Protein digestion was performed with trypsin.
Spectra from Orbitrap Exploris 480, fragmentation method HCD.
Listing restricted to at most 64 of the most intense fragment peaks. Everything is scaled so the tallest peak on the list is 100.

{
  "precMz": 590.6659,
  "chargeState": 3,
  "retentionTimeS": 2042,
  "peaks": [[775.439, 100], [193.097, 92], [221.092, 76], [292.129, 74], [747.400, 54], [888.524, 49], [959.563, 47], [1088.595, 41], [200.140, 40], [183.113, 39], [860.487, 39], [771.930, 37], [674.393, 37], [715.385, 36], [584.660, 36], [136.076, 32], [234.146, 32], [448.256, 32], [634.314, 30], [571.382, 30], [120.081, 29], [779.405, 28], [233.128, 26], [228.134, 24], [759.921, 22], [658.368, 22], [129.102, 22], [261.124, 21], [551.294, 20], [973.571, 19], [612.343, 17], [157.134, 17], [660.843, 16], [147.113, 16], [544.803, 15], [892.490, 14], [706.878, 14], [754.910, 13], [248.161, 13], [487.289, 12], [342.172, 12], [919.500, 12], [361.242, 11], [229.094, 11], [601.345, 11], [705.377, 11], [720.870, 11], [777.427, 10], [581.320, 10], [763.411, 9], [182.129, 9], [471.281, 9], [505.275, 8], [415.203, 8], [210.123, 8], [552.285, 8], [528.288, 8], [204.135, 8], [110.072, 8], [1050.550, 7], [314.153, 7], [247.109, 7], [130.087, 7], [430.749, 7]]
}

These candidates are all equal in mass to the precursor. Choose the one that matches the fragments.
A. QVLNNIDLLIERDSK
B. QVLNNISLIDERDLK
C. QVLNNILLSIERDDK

A, peptide QVLNNIDLLIERDSK. Match counts for b and y ions: 16 for A, 8 for B and 8 for C.

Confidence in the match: 0.99
Annotated peaks: [(147.113, "y(1)"), (234.146, "y(2)"), (505.275, "y(4)"), (634.314, "y(5)"), (747.400, "y(6)"), (860.487, "y(7)"), (430.749, "y(7)++"), (973.571, "y(8)"), (487.289, "y(8)++"), (1088.595, "y(9)"), (544.803, "y(9)++"), (601.345, "y(10)++"), (658.368, "y(11)++"), (715.385, "y(12)++"), (771.930, "y(13)++"), (228.134, "b(2)"), (129.102, "y(1)-H2O"), (130.087, "y(1)-NH3"), (706.878, "y(12)-NH3++"), (763.411, "y(13)-NH3++"), (210.123, "b(2)-H2O"), (551.294, "b(5)-H2O"), (552.285, "b(5)-NH3"), (779.405, "b(7)-H2O"), (892.490, "b(8)-H2O"), (759.921, "b(13)-H2O++"), (200.140, "a(2)"), (584.660, "p-H2O+++")]